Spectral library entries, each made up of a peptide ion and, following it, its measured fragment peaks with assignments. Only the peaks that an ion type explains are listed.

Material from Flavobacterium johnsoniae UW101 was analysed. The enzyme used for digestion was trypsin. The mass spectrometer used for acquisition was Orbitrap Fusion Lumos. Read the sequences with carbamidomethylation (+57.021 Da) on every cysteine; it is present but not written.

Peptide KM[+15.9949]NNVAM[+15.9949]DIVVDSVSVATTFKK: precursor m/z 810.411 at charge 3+
159.112 = 98 "int(SV-CO)"
171.148 = 80 "int(VV-CO)"
187.107 = 95 "int(SV)"
199.143 = 53 "int(VV)"
215.101 = 63 "int(VD)"
219.079 = 61 "int(AM[+15.9949])"
256.128 = 118 "int(SVS-H2O)"
263.068 = 260 "int(M[+15.9949]D)"
274.138 = 62 "int(SVS)"
275.206 = 167 "y2"
276.169 = 212 "int(FK)"
284.122 = 172 "int(VDS-H2O)"
302.133 = 91 "int(VDS)"
314.170 = 59 "int(VVD)"
328.160 = 53 "int(NNV)"
334.105 = 300 "int(AM[+15.9949]D)"
337.666 = 80 "b6^2+"
411.186 = 58 "b7^2+"
422.274 = 181 "y3"
460.184 = 55 "b8-NH3^2+"
468.697 = 218 "b8^2+"
504.221 = 73 "b4"
523.322 = 180 "y4"
539.291 = 91 "b5-CH4SO"
574.773 = 60 "b10^2+"
575.290 = 75 "a5"
586.262 = 105 "b5-NH3"
603.289 = 389 "b5"
610.326 = 84 "b6-CH4SO"
624.369 = 271 "y5"
657.299 = 98 "b6-NH3"
674.326 = 428 "b6"
695.405 = 423 "y6"
757.364 = 101 "b7-CH4SO"
794.473 = 219 "y7"
821.360 = 145 "b7"
872.389 = 448 "b8-CH4SO"
881.504 = 758 "y8"
936.386 = 1000 "b8"
980.572 = 207 "y9"
985.472 = 277 "b9-CH4SO"
1049.470 = 455 "b9"
1067.604 = 310 "y10"
1084.540 = 207 "b10-CH4SO"
1148.538 = 271 "b10"
1164.620 = 85 "y11-H2O"
1182.629 = 633 "y11"
1263.686 = 74 "y12-H2O"
1281.696 = 508 "y12"
1380.763 = 229 "y13"
Estimated confidence: confident, 99%

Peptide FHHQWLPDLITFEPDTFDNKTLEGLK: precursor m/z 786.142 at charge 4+
159.091 = 192 "imm. W"
185.091 = 163 "int(PD-CO)"
213.086 = 1000 "int(PD)"
215.138 = 99 "int(IT)"
221.127 = 617 "int(TF-CO)"
231.112 = 91 "int(TF-H2O)"
249.122 = 307 "int(TF)"
266.124 = 266 "int(HQ)"
277.118 = 153 "int(FE)"
285.134 = 155 "b2"
314.133 = 181 "int(PDT)"
317.217 = 228 "y3"
326.170 = 598 "int(LPD)"
404.181 = 112 "b3-H2O"
422.191 = 259 "b3"
425.209 = 173 "b6^2+"
446.257 = 137 "y4"
452.200 = 113 "int(HQW)"
531.248 = 170 "b8^2+"
550.251 = 276 "b4"
565.286 = 220 "int(HQWL)"
576.227 = 135 "int(PDTFD)"
587.789 = 138 "b9^2+"
588.292 = 166 "b9^2+ isotope"
633.336 = 204 "y11^2+"
633.839 = 238 "y11^2+ isotope"
660.391 = 216 "y6"
708.335 = 180 "a5"
736.329 = 454 "b5"
739.376 = 790 "y13^2+"
794.893 = 334 "y14-H2O^2+"
803.897 = 115 "y14^2+"
849.412 = 868 "b6"
877.420 = 121 "y15^2+"
902.525 = 273 "y8"
927.956 = 162 "y16^2+"
1017.554 = 302 "y9"
1061.494 = 196 "b8"
1164.620 = 158 "y10"
1174.571 = 276 "b9"
1265.670 = 156 "y11"
1380.677 = 223 "y12"
1460.723 = 130 "y13-NH3"
1477.743 = 611 "y13"
Estimated confidence: confident, 99%